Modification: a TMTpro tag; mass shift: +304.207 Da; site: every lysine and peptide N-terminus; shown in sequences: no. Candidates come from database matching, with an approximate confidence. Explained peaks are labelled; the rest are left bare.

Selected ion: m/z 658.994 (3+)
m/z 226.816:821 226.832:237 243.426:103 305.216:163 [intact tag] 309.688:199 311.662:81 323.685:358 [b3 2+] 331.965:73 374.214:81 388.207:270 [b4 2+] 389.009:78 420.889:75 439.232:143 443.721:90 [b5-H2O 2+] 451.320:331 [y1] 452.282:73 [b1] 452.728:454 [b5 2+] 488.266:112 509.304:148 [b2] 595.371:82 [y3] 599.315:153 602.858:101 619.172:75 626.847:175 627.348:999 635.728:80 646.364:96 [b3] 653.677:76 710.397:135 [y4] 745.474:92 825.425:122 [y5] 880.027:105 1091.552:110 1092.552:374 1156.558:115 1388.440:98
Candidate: FGHEEVM(+15.99)DDGSK (prob. 99%)
Mods: oxidation on M7
Molecular formula: C72[13C]14H133N17[15N]4O29S
Calculated monoisotopic mass: 1973.9650 Da
Bonds covered: 9 of 11
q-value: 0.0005
Species: Bdellovibrio bacteriovorus
Measured neutral mass: 1973.960 Da

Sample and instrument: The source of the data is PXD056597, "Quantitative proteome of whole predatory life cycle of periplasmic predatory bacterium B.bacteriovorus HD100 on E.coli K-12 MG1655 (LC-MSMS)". The sample material stems from Bdellovibrio bacteriovorus HD100. Conditions of this sample: strain: HD100 and K-12 MG1655; material: cell pellet; genotype: wild type; medium: Ca/HEPES buffer. Proteolytic enzyme: trypsin. The experiment used Orbitrap Fusion Lumos as its mass spectrometer.